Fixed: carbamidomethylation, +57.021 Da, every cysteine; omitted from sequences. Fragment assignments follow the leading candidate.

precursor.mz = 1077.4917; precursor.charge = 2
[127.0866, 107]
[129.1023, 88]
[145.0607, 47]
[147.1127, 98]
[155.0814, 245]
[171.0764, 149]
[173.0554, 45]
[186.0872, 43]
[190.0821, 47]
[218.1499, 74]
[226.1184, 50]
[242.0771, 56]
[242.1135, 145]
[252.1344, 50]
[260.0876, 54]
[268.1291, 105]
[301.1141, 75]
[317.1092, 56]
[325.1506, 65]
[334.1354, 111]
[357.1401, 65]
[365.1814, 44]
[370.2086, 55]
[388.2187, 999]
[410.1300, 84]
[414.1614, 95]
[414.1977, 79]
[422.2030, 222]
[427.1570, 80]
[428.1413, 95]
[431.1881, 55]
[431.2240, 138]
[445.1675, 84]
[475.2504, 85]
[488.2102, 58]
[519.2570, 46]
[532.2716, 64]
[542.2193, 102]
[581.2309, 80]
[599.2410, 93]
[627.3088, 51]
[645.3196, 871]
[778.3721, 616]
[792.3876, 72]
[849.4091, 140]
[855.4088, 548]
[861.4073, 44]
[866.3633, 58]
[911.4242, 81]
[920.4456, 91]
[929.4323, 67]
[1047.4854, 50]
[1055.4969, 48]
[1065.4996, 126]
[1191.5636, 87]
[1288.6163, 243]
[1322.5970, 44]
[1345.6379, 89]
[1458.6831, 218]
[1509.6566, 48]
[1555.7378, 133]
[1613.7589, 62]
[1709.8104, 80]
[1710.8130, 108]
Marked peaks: 147.1127: y1 +K; 218.1499: y2 +A; 388.2187: y4 +P[Oxidation]G; 475.2504: y5 +S; 532.2716: y6 +G; 645.3196: y7 +P[Oxidation]; 792.3876: y8 +F; 849.4091: y9 +G; 920.4456: y10 +A; 1191.5636: y13 +P[Oxidation]GT; 1288.6163: y14 +P; 1345.6379: y15 +G; 1458.6831: y16 +P[Oxidation]; 1555.7378: y17 +P; 778.3721: y17^2; 1709.8104: y19 +PG; 855.4088: y19^2; 145.0607: b2 +GS; 260.0876: b3 +D; 317.1092: b4 +G; 445.1675: b5 +Q; 542.2193: b6 +P; 599.2410: b7 +G; 866.3633: b10 +PP[Oxidation]G; 1509.6566: b17; 129.1023: y1-18; 370.2086: y4-18; 627.3088: y7-18; 242.0771: b3-18; 427.1570: b5-18; 428.1413: b5-17; 581.2309: b7-18; 127.0866: internal PG-28; 155.0814: internal PG; 171.0764: internal P[Oxidation]G; 173.0554: internal DG; 186.0872: internal GQ; 226.1184: internal QP; 242.1135: internal P[Oxidation]GA; 252.1344: internal PGP; 268.1291: internal GPP[Oxidation]; 301.1141: internal DGQ; 325.1506: internal GPP[Oxidation]G; 365.1814: internal PGPP[Oxidation]; 422.2030: internal PGPP[Oxidation]G; 519.2570: internal PGPP[Oxidation]GP; 1710.8130: y19 isotope
Plausible peptides:
* GSDGQPGPP[Oxidation]GPP[Oxidation]GTAGFP[Oxidation]GSP[Oxidation]GAK: 0.75

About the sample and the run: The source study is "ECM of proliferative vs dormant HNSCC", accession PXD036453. The study's record names Homo sapiens and Mus musculus. Sample conditions: strain: HEp3; material: tumor xenograft; health: head and neck squamous cell carcinoma; tumor state: proliferative; extract: decellularized ECM-enriched insoluble fraction. Cleavage enzyme: trypsin. Data acquired on LTQ Orbitrap Velos.